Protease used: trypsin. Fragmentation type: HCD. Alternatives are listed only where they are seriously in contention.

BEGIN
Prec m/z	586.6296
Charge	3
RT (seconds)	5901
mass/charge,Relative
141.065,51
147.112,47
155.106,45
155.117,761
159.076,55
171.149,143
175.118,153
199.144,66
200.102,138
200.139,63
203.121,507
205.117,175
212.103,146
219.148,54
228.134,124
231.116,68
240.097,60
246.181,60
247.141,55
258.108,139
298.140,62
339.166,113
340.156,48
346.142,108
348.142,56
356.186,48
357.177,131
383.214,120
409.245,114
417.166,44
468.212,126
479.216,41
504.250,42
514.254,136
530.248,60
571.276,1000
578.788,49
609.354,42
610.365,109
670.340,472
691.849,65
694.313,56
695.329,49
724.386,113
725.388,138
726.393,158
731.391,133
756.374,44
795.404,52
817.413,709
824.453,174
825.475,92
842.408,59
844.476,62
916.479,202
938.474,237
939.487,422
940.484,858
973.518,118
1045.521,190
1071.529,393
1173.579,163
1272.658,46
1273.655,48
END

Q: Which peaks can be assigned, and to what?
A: {"175.118": "y_1 +R", "383.214": "y_3 +AH", "514.254": "y_4 +M", "571.276": "y_5 +G", "670.340": "y_6 +V", "817.413": "y_7 +F", "916.479": "y_8 +V", "1045.521": "y_9 +E", "1173.579": "y_10 +Q", "1272.658": "y_11 +V", "159.076": "b_2 +GT", "691.849": "y_12-H2O 2+", "756.374": "y_13-NH3 2+", "141.065": "b_2-H2O", "212.103": "b_3-H2O", "200.102": "internal-AQ", "200.139": "internal-QV-CO", "219.148": "internal-VF-CO", "228.134": "internal-QV", "240.097": "internal-QE-H2O", "247.141": "internal-VF", "258.108": "internal-QE", "339.166": "internal-VQE-H2O", "357.177": "internal-VQE", "1273.655": "y_11 isotope"}

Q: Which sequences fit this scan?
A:
1) GTAQQVQEVFVGMAHR (prob. 0.99)

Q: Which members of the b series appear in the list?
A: b2.